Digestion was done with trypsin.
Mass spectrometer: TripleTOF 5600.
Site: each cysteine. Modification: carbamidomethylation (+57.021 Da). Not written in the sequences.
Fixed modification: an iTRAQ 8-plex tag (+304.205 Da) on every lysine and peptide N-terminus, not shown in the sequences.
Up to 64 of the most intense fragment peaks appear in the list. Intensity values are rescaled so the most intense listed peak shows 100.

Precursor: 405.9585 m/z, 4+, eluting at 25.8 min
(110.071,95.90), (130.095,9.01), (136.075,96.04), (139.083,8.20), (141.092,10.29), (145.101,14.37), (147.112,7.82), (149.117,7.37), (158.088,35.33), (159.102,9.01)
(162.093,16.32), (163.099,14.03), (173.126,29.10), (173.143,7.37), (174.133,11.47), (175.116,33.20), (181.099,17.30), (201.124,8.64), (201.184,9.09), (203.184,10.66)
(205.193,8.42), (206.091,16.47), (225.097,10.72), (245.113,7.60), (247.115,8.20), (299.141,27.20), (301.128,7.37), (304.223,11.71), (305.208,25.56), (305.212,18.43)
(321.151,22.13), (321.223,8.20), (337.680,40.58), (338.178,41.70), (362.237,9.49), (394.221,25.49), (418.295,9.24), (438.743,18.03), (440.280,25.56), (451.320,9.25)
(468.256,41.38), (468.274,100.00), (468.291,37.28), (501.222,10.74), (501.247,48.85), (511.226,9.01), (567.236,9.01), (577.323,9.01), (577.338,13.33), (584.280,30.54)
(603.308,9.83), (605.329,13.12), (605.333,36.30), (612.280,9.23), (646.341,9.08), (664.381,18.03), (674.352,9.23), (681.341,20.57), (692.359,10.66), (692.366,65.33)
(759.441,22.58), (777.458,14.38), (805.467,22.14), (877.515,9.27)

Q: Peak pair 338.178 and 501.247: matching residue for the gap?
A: The step is 163.069; tyrosine (Y) has residue mass 163.063 and matches it.

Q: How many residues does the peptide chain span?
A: It has 10 residues.

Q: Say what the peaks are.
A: y(1) +R = 175.116 | y(2) +Y = 338.178 | y(3) +Y = 501.247 | b(1) +Y = 468.274 | b(2) +H = 605.333 | b(3) +S = 692.366 | b(4) +L = 805.467 | b(5)(2+) +A = 438.743 | y(2)-NH3 = 321.151 | y(4)-CH4SO = 584.280 | b(3)-H2O = 674.352 | b(3)-H2O(2+) = 337.680 | b(4)-H2O(2+) = 394.221 | a(1) = 440.280 | a(2) = 577.338 | a(3) = 664.381 | a(4) = 777.458 | int(SL-CO) = 173.126 | int(SL) = 201.124 | int(HS) = 225.097 | imm. H = 110.071 | imm. Y = 136.075 | intact tag = 305.212

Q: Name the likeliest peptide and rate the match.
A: YHSLAPM(ox)YYR [0.99]

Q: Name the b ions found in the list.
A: b1, b2, b3, b4 and b5.

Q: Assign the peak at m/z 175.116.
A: mz=175.116; ion=y(1); description=the last residue (R), charge 1+

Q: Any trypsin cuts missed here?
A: None.